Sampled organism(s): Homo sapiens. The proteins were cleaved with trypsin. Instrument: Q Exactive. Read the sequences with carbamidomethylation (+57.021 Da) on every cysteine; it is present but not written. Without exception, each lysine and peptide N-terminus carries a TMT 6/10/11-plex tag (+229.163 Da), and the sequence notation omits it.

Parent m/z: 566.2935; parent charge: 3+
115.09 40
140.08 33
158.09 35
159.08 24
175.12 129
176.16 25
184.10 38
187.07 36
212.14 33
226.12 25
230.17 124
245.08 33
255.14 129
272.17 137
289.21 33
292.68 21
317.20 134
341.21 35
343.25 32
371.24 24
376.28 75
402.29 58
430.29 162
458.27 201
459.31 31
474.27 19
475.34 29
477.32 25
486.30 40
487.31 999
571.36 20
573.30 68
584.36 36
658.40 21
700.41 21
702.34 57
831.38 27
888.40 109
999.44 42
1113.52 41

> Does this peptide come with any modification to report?
The answer is no.

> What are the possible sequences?
SLGPPQGEEDSVPR
Posterior probability: 99%
Other contenders: none

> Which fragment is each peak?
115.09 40 unassigned
140.08 33 unassigned
158.09 35 y1-17
159.08 24 int(GE-28)
175.12 129 y1
176.16 25 unassigned
184.10 38 unassigned
187.07 36 int(GE)
212.14 33 unassigned
226.12 25 int(PQ)
230.17 124 whole tag
245.08 33 int(ED)
255.14 129 y2-17
272.17 137 y2
289.21 33 a1
292.68 21 unassigned
317.20 134 b1
341.21 35 unassigned
343.25 32 unassigned
371.24 24 y3
376.28 75 unassigned
402.29 58 a2
430.29 162 b2
458.27 201 y4
459.31 31 a3
474.27 19 unassigned
475.34 29 unassigned
477.32 25 unassigned
486.30 40 unassigned
487.31 999 b3
571.36 20 unassigned
573.30 68 y5
584.36 36 b4
658.40 21 unassigned
700.41 21 unassigned
702.34 57 y6
831.38 27 y7
888.40 109 y8
999.44 42 y9-17
1113.52 41 y10

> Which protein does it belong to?
DNA-dependent protein kinase catalytic subunit (PRKDC, P78527), residues 2107 to 2120.

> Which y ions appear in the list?
y1, y2, y3, y4, y5, y6, y7, y8 and y10.